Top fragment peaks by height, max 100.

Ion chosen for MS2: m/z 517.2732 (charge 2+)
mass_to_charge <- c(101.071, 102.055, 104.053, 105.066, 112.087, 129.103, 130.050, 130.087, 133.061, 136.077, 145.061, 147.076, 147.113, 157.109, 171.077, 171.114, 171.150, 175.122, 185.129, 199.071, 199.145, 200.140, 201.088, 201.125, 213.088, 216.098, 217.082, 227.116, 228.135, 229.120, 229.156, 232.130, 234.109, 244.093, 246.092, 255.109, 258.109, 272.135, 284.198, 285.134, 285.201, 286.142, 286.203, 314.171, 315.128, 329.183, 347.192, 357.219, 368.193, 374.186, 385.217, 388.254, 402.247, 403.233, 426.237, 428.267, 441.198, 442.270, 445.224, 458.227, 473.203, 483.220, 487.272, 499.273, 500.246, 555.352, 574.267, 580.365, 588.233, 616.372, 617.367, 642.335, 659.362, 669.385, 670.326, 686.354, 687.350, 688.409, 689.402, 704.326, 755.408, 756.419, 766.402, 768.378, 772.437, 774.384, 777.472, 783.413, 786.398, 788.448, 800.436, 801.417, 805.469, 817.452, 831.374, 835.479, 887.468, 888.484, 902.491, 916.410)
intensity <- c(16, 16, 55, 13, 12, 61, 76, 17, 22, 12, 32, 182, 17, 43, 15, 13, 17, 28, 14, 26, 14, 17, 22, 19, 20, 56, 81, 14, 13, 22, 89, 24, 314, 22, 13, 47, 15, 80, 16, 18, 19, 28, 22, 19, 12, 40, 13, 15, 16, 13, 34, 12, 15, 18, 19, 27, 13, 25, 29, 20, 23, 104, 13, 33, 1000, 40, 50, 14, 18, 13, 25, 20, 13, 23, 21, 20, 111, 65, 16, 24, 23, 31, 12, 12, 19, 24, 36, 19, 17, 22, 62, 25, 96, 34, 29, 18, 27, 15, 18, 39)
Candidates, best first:
  MNKAELISQ (0.99)
Molecular formula: C43H76N12O15S; Monoisotopic mass: 1032.5274 Da; Precursor mass error: +4.3 ppm; Share of listed intensity explained: 31%; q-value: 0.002; Specificity: one end was not made by the enzyme
Assignments: 101.071 immonium Q; 102.055 immonium E; 104.053 immonium M; 130.050 y1-NH3; 147.076 y1; 216.098 y2-H2O; 217.082 y2-NH3; 234.109 y2; 246.092 b2; 314.171 int AEL; 329.183 y3-H2O; 347.192 y3; 374.186 b3; 442.270 y4-H2O; 445.224 b4; 574.267 b5; 670.326 b6-NH3; 687.350 b6; 772.437 a7; 783.413 b7-NH3; 788.448 y7; 800.436 b7; 887.468 b8; 902.491 y8

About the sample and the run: The sample: organism: Desulfofundulus kuznetsovii; strain: TPOSR; material: cells; genotype: wild type; treatment: electron donor: lactate (control); dose: 20 mM; time: mid-exponential phase; setting: 55 °C. The proteins had been digested by trypsin. Instrument: Orbitrap Exploris 480; fragmentation: HCD.